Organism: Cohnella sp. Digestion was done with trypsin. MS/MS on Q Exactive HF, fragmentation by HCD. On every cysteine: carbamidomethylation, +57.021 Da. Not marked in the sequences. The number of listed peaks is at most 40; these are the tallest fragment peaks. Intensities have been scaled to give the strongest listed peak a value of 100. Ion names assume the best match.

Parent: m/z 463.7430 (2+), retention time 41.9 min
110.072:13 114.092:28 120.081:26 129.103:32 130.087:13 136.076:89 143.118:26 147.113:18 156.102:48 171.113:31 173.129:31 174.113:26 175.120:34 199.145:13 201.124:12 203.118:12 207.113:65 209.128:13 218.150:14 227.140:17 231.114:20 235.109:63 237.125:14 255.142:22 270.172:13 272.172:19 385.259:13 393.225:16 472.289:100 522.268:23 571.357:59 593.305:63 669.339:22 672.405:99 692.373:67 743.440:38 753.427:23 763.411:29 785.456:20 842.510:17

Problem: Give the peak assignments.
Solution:
175.120	y1
393.225	y3
522.268	y4
593.305	y5
692.373	y6
763.411	y7
235.109	b2
207.113	a2
120.081	immonium F
136.076	immonium Y

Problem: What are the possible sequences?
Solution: YAVAEAFR
ID confidence: very high

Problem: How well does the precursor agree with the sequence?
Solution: The m/z should be 463.7402 in theory, so the error is +6.1 ppm.